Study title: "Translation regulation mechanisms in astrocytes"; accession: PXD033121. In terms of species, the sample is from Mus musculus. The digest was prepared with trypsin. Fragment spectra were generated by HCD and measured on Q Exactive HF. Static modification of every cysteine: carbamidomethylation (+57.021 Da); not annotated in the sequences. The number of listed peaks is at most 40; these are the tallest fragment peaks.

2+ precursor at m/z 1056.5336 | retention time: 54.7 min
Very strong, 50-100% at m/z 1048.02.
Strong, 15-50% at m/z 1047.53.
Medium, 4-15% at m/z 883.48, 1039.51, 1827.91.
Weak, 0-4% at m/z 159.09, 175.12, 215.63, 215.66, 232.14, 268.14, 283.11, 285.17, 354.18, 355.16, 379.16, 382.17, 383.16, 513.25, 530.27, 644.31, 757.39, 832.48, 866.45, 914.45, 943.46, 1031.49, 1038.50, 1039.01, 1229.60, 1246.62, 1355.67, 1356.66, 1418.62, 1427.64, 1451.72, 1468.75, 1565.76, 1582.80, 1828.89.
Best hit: QRPGQGLEW[+3.9949]IGEINPSNGR (about even, 40%); alternatively none of these (about even, 60%)
Observed mass: 2111.053 Da
Annotated peaks: 159.09: immonium W; 175.12: y(1); 232.14: y(2); 268.14: b(2)-NH3; 285.17: b(2); 513.25: y(5)-NH3; 530.27: y(5); 644.31: y(6); 757.39: y(7); 866.45: b(8); 914.45: y(17)++; 943.46: y(9); 1047.53: parent-H2O++; 1048.02: parent-NH3++; 1229.60: y(11)-NH3; 1246.62: y(11); 1355.67: b(12); 1468.75: b(13); 1565.76: b(14)-NH3; 1582.80: b(14); 1827.91: y(17)